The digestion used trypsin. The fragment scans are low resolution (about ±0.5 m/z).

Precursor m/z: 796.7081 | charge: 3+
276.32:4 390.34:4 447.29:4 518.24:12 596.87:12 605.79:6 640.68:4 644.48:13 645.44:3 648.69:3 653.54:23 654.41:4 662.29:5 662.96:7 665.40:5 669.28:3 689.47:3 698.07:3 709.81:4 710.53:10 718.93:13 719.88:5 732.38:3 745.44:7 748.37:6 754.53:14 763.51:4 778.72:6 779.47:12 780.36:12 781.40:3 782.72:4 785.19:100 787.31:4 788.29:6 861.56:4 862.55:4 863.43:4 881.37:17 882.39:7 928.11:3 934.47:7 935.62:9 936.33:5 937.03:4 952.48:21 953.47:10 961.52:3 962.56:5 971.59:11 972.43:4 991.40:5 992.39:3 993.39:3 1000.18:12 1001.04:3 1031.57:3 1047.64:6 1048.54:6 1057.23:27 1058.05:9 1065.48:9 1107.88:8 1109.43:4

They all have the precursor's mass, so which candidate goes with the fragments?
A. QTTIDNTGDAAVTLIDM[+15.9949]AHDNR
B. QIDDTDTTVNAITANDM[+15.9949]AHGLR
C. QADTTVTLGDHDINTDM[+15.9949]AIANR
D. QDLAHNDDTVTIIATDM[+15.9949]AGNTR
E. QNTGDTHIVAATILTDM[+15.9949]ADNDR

D (QDLAHNDDTVTIIATDM[+15.9949]AGNTR). The counts of b and y ions that match are 3 for A, 2 for B, 3 for C, 22 for D and 9 for E.

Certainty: 0.99
Matched peaks: y3 (390.34), y4 (447.29), y5 (518.24), y6 (665.40), y7 (780.36), y8 (881.37), y9 (952.48), y10 (1065.48), b10 (1109.43), b11++ (605.79), b13++ (718.93), b14++ (754.53), b18++ (971.59), b19++ (1000.18), b20++ (1057.23), y8-H2O (863.43), y9-H2O (934.47), b11-H2O++ (596.87), b12-H2O++ (653.54), y7 13C (781.40), y8 13C (882.39), y9 13C (953.47)